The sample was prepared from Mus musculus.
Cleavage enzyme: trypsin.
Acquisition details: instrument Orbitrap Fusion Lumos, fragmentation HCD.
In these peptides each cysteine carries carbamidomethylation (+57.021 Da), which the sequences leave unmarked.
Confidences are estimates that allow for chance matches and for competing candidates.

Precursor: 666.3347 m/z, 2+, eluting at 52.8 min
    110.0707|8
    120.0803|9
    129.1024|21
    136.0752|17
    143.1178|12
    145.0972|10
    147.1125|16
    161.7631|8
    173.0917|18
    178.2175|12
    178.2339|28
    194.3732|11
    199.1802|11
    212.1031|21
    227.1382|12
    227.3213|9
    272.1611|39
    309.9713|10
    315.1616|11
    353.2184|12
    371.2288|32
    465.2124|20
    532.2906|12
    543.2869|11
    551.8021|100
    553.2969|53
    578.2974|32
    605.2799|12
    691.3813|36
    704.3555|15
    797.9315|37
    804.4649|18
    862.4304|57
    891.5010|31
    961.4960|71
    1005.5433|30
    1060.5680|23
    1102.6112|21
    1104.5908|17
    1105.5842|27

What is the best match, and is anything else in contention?
DNPNSILLTGCK (confident)

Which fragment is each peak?
129.10,y1-H2O
147.11,y1
272.16,internal LTG
465.21,y4
543.29,y10-NH3^2
551.80,y10^2
578.30,y5
691.38,y6
804.46,y7
891.50,y8
1005.54,y9